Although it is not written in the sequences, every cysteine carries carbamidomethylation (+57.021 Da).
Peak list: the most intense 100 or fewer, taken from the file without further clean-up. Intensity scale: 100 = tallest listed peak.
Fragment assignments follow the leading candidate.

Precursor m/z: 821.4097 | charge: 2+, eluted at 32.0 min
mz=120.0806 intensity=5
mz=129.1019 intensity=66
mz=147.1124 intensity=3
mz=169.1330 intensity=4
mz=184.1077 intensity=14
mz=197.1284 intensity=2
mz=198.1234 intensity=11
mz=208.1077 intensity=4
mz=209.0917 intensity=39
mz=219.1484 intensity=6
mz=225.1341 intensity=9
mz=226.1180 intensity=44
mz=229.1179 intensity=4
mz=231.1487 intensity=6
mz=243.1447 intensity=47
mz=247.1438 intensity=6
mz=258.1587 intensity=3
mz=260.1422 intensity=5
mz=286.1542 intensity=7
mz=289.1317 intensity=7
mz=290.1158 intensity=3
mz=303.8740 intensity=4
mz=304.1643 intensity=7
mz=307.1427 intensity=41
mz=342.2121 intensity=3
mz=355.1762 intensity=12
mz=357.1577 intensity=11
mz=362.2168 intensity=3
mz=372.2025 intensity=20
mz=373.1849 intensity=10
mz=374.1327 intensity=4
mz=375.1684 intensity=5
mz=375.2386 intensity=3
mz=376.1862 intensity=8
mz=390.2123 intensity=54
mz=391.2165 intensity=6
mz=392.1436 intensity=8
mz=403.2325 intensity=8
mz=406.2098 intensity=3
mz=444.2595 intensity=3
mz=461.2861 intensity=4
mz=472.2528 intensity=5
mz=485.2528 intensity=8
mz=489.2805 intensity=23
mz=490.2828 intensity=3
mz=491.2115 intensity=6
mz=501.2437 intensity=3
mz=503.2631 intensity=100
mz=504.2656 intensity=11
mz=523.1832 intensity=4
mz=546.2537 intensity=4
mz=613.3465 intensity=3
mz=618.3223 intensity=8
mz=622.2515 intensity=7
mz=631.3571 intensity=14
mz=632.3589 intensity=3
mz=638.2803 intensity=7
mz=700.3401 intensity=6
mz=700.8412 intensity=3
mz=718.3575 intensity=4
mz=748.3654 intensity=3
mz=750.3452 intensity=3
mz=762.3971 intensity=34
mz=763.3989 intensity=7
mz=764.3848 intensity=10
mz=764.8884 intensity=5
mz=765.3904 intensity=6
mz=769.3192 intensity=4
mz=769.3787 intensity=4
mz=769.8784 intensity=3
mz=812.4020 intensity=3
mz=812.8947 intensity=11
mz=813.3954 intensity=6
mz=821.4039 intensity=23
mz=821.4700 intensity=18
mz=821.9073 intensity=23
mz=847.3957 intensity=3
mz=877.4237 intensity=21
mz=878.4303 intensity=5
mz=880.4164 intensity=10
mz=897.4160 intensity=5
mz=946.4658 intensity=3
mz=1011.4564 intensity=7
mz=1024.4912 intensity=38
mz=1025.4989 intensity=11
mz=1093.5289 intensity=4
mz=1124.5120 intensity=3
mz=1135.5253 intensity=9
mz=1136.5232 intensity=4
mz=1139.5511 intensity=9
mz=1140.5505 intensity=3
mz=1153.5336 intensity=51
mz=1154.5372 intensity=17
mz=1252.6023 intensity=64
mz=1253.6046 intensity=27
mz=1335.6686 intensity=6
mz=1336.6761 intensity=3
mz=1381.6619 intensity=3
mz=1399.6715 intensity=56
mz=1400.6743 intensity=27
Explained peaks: 147.1124 [y1], 307.1427 [y2], 406.2098 [y3], 503.2631 [y4], 631.3571 [y5], 762.3971 [y6], 877.4237 [y7], 1024.4912 [y8], 1153.5336 [y9], 1252.6023 [y10], 1399.6715 [y11], 700.3401 [y11^2], 764.3848 [y12^2], 243.1447 [b2], 390.2123 [b3], 489.2805 [b4], 618.3223 [b5], 880.4164 [b7], 1011.4564 [b8], 1139.5511 [b9], 1335.6686 [b11], 129.1019 [y1-18], 289.1317 [y2-18], 290.1158 [y2-17], 485.2528 [y4-18], 1135.5253 [y9-18], 1381.6619 [y11-18], 225.1341 [b2-18], 226.1180 [b2-17], 372.2025 [b3-18], 373.1849 [b3-17], 472.2528 [b4-17], 362.2168 [a3], 461.2861 [a4], 812.4020 [precursor-18^2], 812.8947 [precursor-17^2], 821.4039 [precursor^2], 169.1330 [PV-28 internal], 197.1284 [PV internal], 219.1484 [FV-28 internal], 229.1179 [VE internal], 247.1438 [FV internal], 260.1422 [MK internal], 357.1577 [PVC internal], 374.1327 [EFD-18 internal], 375.1684 [DMK internal], 375.2386 [KFV internal], 376.1862 [FVE internal], 392.1436 [EFD internal], 491.2115 [VEFD internal], 523.1832 [EFDM internal], 120.0806 [Imm-F], 391.2165 [b3 isotope], 490.2828 [b4 isotope], 504.2656 [y4 isotope], 632.3589 [y5 isotope], 700.8412 [y11^2 isotope], 763.3989 [y6 isotope], 764.8884 [y12^2 isotope], 765.3904 [y12^2 2nd isotope], 813.3954 [precursor-17^2 isotope], 821.9073 [precursor^2 isotope], 878.4303 [y7 isotope], 1025.4989 [y8 isotope], 1136.5232 [y9-18 isotope], 1140.5505 [b9 isotope], 1154.5372 [y9 isotope], 1253.6046 [y10 isotope], 1336.6761 [b11 isotope], 1400.6743 [y11 isotope]
Possible identities:
1) NKFVEFDMKPVCK (near certain)
Theoretical neutral mass: 1640.8055 Da
Error: -0.4 ppm
Share of listed intensity explained: 84%
Backbone bonds with an ion: 12 of 12
Measured neutral mass: 1640.805 Da
Order not shown by the fragments: none

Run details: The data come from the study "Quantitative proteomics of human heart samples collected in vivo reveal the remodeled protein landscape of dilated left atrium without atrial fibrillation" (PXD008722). The sample comes from Homo sapiens. Conditions of this sample: material: right atrium biopsy; clinical group: mitral valve regurgitation; fraction: 12. Protease used: trypsin. Note that the data were acquired on Q Exactive with HCD fragmentation.